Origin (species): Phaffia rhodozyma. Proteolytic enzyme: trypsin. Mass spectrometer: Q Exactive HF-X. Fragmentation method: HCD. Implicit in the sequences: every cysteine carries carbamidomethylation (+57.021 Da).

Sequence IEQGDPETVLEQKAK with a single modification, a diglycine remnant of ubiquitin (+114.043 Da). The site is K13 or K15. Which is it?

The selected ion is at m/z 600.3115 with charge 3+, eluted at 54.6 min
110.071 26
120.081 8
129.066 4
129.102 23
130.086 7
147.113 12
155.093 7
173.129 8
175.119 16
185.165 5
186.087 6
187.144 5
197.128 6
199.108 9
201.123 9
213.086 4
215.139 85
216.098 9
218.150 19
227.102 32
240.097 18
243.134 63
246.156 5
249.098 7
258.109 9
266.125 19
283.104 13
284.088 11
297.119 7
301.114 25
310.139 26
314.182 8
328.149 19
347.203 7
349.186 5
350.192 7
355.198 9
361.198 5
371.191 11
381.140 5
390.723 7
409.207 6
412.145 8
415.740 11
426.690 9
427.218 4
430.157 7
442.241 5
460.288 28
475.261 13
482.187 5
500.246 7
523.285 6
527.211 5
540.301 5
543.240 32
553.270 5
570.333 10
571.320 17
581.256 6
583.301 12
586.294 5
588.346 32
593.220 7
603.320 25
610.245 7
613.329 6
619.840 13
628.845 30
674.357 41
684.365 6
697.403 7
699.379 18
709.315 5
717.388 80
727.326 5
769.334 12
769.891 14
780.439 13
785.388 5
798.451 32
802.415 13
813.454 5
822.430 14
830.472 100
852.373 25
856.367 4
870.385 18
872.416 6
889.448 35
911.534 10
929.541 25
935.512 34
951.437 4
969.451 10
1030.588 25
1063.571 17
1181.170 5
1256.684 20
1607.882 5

Ion evidence (y1 at 147.113 and y2 at 218.150) fits K13, not K15. Modification site K13, peptide IEQGDPETVLEQK[+114.0429]AK.

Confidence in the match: near certain
Fragment matches:
129.102  y1-18
130.086  y1-17
147.113  y1
186.087  int QG
199.108  int PE-28
201.123  y2-17
213.086  int DP
215.139  a2
218.150  y2
227.102  int PE
240.097  int EQ-18
243.134  b2
258.109  int EQ
301.114  int QGD
310.139  int PET-18
314.182  int K[+114.0429]A
328.149  int PET
350.192  y5-18^2
371.191  b3
415.740  y6^2
427.218  int PETV
430.157  int EQGD
442.241  int QK[+114.0429]A
460.288  y3
500.246  int EQK[+114.0429]
540.301  int PETVL
543.240  b5
570.333  y4-18
571.320  y4-17
588.346  y4
613.329  int LEQK[+114.0429]
619.840  y10-18^2
628.845  y10^2
699.379  y5-18
717.388  y5
769.334  b7
769.891  y13-18^2
830.472  y6
852.373  b8-18
870.385  b8
911.534  y7-18
929.541  y7
951.437  b9-18
969.451  b9
1030.588  y8
1256.684  y10
Likely co-fragmented peptide: VGFKPPATISQAQQTAR/3 at m/z 600.66, with y1 175.119, y2 246.156, y3 347.203, y4 475.261, y5 603.320, y6 674.357, b7 697.403, b8 798.451, y7 802.415, y8 889.448